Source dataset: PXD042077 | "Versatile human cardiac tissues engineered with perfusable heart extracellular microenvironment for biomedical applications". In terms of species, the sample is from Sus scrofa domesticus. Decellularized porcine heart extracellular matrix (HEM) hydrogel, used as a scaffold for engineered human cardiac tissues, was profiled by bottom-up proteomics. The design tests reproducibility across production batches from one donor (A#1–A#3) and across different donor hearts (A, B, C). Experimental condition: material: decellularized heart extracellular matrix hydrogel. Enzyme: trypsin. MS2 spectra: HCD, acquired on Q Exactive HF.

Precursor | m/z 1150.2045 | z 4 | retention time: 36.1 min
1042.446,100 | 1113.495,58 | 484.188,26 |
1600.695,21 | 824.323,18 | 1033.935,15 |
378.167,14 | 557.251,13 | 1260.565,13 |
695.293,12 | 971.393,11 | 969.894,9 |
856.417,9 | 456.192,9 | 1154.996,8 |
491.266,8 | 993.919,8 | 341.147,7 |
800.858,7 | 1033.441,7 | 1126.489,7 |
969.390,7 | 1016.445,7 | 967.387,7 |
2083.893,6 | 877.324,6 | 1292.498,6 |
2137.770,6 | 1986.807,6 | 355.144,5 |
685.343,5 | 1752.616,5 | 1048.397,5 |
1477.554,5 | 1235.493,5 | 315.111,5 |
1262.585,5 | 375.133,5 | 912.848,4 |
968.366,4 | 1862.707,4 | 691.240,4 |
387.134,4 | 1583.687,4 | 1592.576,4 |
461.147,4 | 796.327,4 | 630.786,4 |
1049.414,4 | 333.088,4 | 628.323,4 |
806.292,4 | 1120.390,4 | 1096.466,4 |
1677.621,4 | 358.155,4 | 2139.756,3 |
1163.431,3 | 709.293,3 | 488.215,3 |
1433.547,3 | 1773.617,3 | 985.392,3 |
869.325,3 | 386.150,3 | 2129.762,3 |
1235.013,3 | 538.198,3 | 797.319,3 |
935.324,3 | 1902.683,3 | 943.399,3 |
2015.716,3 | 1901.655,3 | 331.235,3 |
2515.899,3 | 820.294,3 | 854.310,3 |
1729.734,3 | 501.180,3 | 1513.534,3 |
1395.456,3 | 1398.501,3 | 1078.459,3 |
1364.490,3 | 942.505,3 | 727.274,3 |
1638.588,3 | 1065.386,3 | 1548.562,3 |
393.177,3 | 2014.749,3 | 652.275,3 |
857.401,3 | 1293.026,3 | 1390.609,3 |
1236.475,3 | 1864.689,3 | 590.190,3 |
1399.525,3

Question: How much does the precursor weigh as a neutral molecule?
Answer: From (m/z − 1.00728) × 4 we get 4596.789 Da.

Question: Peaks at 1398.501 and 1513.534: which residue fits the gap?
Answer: The two peaks differ by 115.033; this matches aspartate (D), residue mass 115.027.

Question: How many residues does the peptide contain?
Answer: The peptide has 40 residues.

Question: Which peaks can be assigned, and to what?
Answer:
mz,ion
331.235,y3+ +ALK
491.266,y4+ +C[Carbamidomethyl]
628.323,y5+ +H
685.343,y6+ +G
856.417,y8+ +GN
1016.445,y9+ +C[Carbamidomethyl]
1113.495,y10+ +P
557.251,y10++
1260.565,y11+ +F
630.786,y11++
1600.695,y14+ +PNE
800.858,y14++
1729.734,y15+ +E
1986.807,y17+ +PC[Carbamidomethyl]
993.919,y17++
2083.893,y18+ +P
1042.446,y18++
1126.489,y20++ +PA
1154.996,y21++ +G
1235.013,y22++ +C[Carbamidomethyl]
378.167,b3+ +DYV
538.198,b4+ +C[Carbamidomethyl]
1398.501,b11+
1513.534,b12+ +D
1901.655,b16+
2014.749,b17+ +L
2129.762,b18+ +D
1065.386,b18++
1096.466,y10-NH3+
1583.687,y14-NH3+
985.392,y17-NH3++
1033.441,y18-H2O++
1033.935,y18-NH3++
820.294,b7-H2O+
691.240,b11-NH3++
1862.707,b32-H2O++
315.111,internal C[Carbamidomethyl]GP
333.088,internal C[Carbamidomethyl]DG
341.147,internal EPN
355.144,internal PPC[Carbamidomethyl]
375.133,internal VC[Carbamidomethyl]D
386.150,internal C[Carbamidomethyl]GPA
387.134,internal PC[Carbamidomethyl]E
461.147,internal C[Carbamidomethyl]DGQ
484.188,internal PPC[Carbamidomethyl]E
488.215,internal PNEF
501.180,internal C[Carbamidomethyl]EPN
652.275,internal PAPPC[Carbamidomethyl]E
727.274,internal PC[Carbamidomethyl]EPNE

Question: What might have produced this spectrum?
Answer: DYVC[Carbamidomethyl]DGQEDC[Carbamidomethyl]RDGSDELDC[Carbamidomethyl]GPAPPC[Carbamidomethyl]EPNEFPC[Carbamidomethyl]GNGHC[Carbamidomethyl]ALK, 0.99

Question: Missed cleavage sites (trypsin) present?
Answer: Uncut after R11; total 1.

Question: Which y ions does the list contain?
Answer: y3, y4, y5, y6, y8, y9, y10, y11, y14, y15, y17, y18, y20, y21 and y22.

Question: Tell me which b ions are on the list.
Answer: b3, b4, b11, b12, b16, b17 and b18.

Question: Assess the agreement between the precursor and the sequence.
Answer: m/z (calc) = 1150.2002; error = +3.8 ppm.